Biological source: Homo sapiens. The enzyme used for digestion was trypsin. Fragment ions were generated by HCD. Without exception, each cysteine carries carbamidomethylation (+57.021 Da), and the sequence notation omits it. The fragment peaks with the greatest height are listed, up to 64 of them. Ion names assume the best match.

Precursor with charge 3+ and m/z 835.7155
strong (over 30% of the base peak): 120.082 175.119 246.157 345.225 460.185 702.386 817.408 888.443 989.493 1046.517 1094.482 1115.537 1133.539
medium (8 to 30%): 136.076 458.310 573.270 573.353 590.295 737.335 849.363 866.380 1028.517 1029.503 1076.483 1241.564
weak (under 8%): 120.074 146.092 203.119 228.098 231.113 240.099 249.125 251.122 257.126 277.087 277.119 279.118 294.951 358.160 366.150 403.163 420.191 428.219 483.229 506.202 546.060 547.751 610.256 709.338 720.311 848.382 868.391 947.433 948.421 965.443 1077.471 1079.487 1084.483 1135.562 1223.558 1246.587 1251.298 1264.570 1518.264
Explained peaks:
| m/z | ion |
|---|---|
| 175.119 | y1 |
| 246.157 | y2 |
| 345.225 | y3 |
| 458.310 | y4 |
| 702.386 | y6 |
| 817.408 | y7 |
| 888.443 | y8 |
| 989.493 | y9 |
| 1046.517 | y10 |
| 1133.539 | y11 |
| 1264.570 | y12 |
| 257.126 | b2 |
| 420.191 | b3 |
| 590.295 | b5 |
| 737.335 | b6 |
| 866.380 | b7 |
| 965.443 | b8 |
| 1094.482 | b9 |
| 1241.564 | b10 |
| 1028.517 | y10-18 |
| 1029.503 | y10-17 |
| 1115.537 | y11-18 |
| 1246.587 | y12-18 |
| 240.099 | b2-17 |
| 403.163 | b3-17 |
| 460.185 | b4-17 |
| 573.270 | b5-17 |
| 720.311 | b6-17 |
| 947.433 | b8-18 |
| 948.421 | b8-17 |
| 1076.483 | b9-18 |
| 1077.471 | b9-17 |
| 1223.558 | b10-18 |
| 709.338 | a6 |
| 249.125 | internal EF-28 |
| 251.122 | internal FM-28 |
| 277.087 | internal M[+15.9949]E |
| 277.119 | internal EF |
| 279.118 | internal FM |
| 358.160 | internal EVE |
| 366.150 | internal FMS |
| 120.082 | imm. F |
| 136.076 | imm. Y |
Possible sequences:
1. QQYGLM[+15.9949]EVEFMSGTADEDLVAR (high, 99%)
PTMs: oxidation on M6
Calculated mass: 2504.1199 Da
Intensity explained: 88%
Backbone bonds with an ion: 18 of 21
Protein match: Receptor-type tyrosine-protein phosphatase U (PTPRU, Q92729)
Organism: Homo sapiens